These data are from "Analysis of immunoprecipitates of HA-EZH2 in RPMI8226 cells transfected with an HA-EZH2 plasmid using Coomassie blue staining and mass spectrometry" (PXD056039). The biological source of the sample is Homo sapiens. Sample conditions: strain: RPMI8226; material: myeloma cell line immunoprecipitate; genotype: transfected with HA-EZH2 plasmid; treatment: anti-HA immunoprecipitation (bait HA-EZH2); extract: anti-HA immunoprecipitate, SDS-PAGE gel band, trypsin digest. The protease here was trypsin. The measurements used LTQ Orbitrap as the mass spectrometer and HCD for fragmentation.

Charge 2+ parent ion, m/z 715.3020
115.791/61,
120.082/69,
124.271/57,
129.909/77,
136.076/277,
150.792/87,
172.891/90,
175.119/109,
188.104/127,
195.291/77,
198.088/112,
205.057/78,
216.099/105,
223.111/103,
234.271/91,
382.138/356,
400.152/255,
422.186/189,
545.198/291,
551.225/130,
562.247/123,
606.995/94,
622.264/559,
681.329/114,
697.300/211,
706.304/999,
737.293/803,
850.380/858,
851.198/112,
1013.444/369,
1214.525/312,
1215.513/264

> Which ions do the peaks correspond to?
136.076: Y immonium, 175.119: y1, 188.104: a2, 198.088: b2-18, 216.099: b2, 400.152: b5-17, 422.186: y3, 551.225: y4, 622.264: y5, 706.304: precursor-18^2, 737.293: y6, 850.380: y7, 1013.444: y8, 1214.525: y11

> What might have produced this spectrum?
QSGGSYLDAEC(+57.02)SR
ID confidence: confident